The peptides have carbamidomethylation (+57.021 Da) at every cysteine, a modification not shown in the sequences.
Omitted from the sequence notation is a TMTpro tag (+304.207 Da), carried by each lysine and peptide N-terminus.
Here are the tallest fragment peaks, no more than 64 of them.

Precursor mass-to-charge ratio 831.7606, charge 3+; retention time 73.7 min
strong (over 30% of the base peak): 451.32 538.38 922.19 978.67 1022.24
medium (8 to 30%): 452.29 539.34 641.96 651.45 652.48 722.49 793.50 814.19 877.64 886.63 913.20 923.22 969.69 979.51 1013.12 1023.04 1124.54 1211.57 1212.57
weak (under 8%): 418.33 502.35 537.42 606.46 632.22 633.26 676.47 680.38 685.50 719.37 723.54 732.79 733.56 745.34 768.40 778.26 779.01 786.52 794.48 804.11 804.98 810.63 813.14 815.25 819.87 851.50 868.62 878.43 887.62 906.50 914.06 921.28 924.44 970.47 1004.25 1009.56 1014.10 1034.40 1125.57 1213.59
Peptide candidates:
1. LDFIESDSPCSSEALSK (confidence 0.99)
Elemental formula: C95[13C]14H175N21[15N]4O38S | Matched intensity: 76% | Backbone bonds with an ion: 12 of 16 | Protein: Eukaryotic translation initiation factor 4 gamma 3 (EIF4G3, O43432) | Protein positions: 1402-1418 | Protein's organism: Homo sapiens | Observed mass: 2492.260 Da
Fragment annotation: 418.33: b1 | 451.32: y1 | 452.29: y1 13C | 538.38: y2 | 539.34: y2 13C | 606.46: b8^2 | 641.96: y9^2 | 651.45: y3 | 652.48: y3 13C | 680.38: b3 | 685.50: y10^2 | 722.49: y4 | 723.54: y4 13C | 786.52: y12^2 | 793.50: b4 | 794.48: b4 13C | 851.50: y5 | 877.64: b13-H2O^2 | 886.63: b13^2 | 913.20: b14-H2O^2 | 922.19: b14^2 | 969.69: b15-H2O^2 | 978.67: b15^2 | 1009.56: b6 | 1013.12: b16-H2O^2 | 1022.24: b16^2 | 1124.54: b7 | 1125.57: b7 13C | 1211.57: b8 | 1212.57: b8 13C

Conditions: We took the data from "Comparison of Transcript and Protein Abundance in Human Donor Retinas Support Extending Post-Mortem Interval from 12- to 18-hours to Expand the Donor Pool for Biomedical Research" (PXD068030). The sample was taken from Homo sapiens. Sample conditions: material: retina (macular punch inferior to fovea); mixed in multiplex: post-mortem interval 12 h and 18 h, 7 donors; fraction: high pH fraction 23% acetonitrile. Digestion protease: trypsin. The mass spectrometer used was Orbitrap Eclipse, with CID as the fragmentation method. Fragments were measured at unit resolution, so match them within 0.5 m/z.